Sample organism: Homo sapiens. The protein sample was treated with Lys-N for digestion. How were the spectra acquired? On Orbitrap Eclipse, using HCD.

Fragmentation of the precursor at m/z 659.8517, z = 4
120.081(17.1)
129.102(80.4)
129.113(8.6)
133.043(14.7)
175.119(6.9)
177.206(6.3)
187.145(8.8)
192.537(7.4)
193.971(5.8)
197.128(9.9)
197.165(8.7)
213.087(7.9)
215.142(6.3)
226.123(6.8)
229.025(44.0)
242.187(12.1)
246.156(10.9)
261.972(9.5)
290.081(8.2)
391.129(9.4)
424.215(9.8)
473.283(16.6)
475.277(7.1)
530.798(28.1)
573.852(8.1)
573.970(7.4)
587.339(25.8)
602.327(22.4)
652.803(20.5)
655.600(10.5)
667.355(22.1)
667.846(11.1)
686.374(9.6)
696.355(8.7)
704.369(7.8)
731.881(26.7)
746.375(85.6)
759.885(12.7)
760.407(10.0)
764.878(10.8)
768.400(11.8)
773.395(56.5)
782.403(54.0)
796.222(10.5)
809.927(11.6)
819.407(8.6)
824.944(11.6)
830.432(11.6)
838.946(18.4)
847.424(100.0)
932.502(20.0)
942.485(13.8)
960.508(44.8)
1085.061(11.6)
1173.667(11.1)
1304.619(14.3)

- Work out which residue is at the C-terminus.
  It is arginine (R).

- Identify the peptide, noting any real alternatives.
  KIPQSHIQQIC[+57.0215]ETILTSGENLAR (99%)

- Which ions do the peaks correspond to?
  * 175.119 = y1+
* 246.156 = y2+
* 473.283 = y4+
* 602.327 = y5+
* 746.375 = y7+
* 847.424 = y8+
* 424.215 = y8++
* 960.508 = y9+
* 242.187 = b2+
* 530.798 = b9++
* 1173.667 = b10+
* 587.339 = b10++
* 667.355 = b11++
* 731.881 = b12++
* 782.403 = b13++
* 838.946 = b14++
* 942.485 = y9-H2O+
* 773.395 = b13-H2O++
* 830.432 = b14-NH3++
* 655.600 = precursor-NH3++++
* 290.081 = internal C[+57.0215]E
* 391.129 = internal C[+57.0215]ET
* 129.113 = imm. R
* 133.043 = imm. C(cam)

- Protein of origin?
  Glutathione S-transferase LANCL1 (LANCL1, O43813), residues 173 to 195.

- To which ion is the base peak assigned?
  For m/z 847.424, the assignment is y8+: the last 8 residues (TSGENLAR), charge 1+.